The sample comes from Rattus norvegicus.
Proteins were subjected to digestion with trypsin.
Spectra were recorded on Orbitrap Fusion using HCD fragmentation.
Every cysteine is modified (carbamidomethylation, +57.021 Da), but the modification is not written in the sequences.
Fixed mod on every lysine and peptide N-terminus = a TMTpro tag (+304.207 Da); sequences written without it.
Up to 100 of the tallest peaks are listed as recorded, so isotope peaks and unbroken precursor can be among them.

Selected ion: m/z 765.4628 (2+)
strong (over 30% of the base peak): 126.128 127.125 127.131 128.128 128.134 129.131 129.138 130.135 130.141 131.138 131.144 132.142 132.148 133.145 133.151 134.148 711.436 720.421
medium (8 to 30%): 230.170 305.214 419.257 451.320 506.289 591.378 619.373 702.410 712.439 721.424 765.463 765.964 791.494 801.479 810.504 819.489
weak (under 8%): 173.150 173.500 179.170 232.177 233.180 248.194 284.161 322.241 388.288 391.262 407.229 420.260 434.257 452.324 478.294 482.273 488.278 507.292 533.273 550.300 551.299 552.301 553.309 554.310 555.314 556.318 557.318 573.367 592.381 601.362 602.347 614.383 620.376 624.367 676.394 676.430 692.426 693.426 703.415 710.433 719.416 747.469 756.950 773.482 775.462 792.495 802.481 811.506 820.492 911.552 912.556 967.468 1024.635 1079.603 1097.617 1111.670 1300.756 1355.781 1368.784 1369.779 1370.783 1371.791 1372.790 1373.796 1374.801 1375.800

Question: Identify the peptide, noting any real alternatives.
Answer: NSITVPYK 0.99

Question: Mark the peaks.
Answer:
| m/z | ion |
|---|---|
| 451.320 | y1 |
| 614.383 | y2 |
| 711.436 | y3 |
| 810.504 | y4 |
| 911.552 | y5 |
| 1024.635 | y6 |
| 1111.670 | y7 |
| 419.257 | b1 |
| 506.289 | b2 |
| 619.373 | b3 |
| 720.421 | b4 |
| 819.489 | b5 |
| 1079.603 | b7 |
| 693.426 | y3-H2O |
| 792.495 | y4-H2O |
| 488.278 | b2-H2O |
| 601.362 | b3-H2O |
| 602.347 | b3-NH3 |
| 702.410 | b4-H2O |
| 801.479 | b5-H2O |
| 391.262 | a1 |
| 478.294 | a2 |
| 591.378 | a3 |
| 692.426 | a4 |
| 791.494 | a5 |
| 756.950 | prec-NH3(2+) |
| 765.463 | prec(2+) |
| 305.214 | whole tag |
| 126.128 | reporter |
| 127.125 | reporter |
| 127.131 | reporter |
| 128.128 | reporter |
| 128.134 | reporter |
| 129.131 | reporter |
| 129.138 | reporter |
| 130.135 | reporter |
| 130.141 | reporter |
| 131.138 | reporter |
| 131.144 | reporter |
| 132.142 | reporter |
| 132.148 | reporter |
| 133.145 | reporter |
| 133.151 | reporter |
| 134.148 | reporter |
| 420.260 | b1 13C |
| 452.324 | y1 13C |
| 507.292 | b2 13C |
| 592.381 | a3 13C |
| 620.376 | b3 13C |
| 703.415 | b4-H2O 13C |
| 712.439 | y3 13C |
| 721.424 | b4 13C |
| 765.964 | prec(2+) 13C |
| 802.481 | b5-H2O 13C |
| 811.506 | y4 13C |
| 820.492 | b5 13C |
| 912.556 | y5 13C |

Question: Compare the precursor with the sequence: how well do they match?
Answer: Computed m/z 765.4628, giving 0.0 ppm error.

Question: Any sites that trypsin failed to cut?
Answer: None were missed.

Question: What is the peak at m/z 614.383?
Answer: m/z: 614.383 | Ion: y2 | Description: the last 2 residues (YK), charge 1+